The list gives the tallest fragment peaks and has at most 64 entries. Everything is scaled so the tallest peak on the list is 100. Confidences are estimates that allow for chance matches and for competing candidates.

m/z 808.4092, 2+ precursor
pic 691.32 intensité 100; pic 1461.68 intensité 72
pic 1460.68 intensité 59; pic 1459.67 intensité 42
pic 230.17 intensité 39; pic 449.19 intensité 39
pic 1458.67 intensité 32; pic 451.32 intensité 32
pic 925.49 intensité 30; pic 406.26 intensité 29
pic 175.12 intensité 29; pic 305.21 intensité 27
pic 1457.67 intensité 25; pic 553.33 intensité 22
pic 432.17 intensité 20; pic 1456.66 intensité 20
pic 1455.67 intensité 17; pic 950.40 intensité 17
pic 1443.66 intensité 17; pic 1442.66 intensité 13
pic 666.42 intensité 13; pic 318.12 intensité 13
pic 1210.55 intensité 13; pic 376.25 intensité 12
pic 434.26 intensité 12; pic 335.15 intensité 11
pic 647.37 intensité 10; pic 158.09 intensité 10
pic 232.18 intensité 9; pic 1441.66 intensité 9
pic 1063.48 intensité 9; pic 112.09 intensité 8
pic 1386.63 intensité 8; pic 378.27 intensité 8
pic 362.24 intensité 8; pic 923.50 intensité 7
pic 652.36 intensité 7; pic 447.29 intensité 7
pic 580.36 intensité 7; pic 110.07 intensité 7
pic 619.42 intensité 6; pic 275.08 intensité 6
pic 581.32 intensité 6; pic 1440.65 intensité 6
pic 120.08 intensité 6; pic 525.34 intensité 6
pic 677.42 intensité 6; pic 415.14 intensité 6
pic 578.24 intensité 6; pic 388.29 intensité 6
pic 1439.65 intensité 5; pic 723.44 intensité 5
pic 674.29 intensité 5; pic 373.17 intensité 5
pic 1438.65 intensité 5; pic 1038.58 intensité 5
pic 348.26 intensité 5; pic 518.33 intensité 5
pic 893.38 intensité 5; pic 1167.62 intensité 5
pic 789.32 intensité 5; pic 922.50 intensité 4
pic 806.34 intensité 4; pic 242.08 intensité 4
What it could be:
* [TMTpro]-TFLGSDLENC[Carbamidomethyl]R (prob. 99%)
Share of listed intensity explained: 46%
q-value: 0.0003
Stretches of unproven order: none
Marked peaks:
m/z 691.32: y5
m/z 449.19: y3
m/z 925.49: b6
m/z 406.26: b1
m/z 175.12: y1
m/z 305.21: whole tag
m/z 553.33: b2
m/z 432.17: y3-NH3
m/z 950.40: y8
m/z 666.42: b3
m/z 318.12: y2-NH3
m/z 1210.55: y10
m/z 335.15: y2
m/z 158.09: y1-NH3
m/z 1063.48: y9
m/z 112.09: R-NH3 immonium
m/z 378.27: a1
m/z 275.08: int(NC[Carbamidomethyl])
m/z 120.08: F immonium
m/z 525.34: a2
m/z 578.24: y4
m/z 723.44: b4
m/z 674.29: y5-NH3
m/z 373.17: int(LGSD)
m/z 1038.58: b7
m/z 893.38: y7
m/z 1167.62: b8
m/z 789.32: y6-NH3
m/z 806.34: y6

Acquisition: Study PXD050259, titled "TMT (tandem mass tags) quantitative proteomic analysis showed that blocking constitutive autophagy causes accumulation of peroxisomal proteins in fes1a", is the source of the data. Sample: Arabidopsis thaliana. Conditions of this sample: material: seedlings; medium: MS solid medium. Digestion protease: trypsin. The spectra come from Q Exactive HF, and fragmentation was by HCD.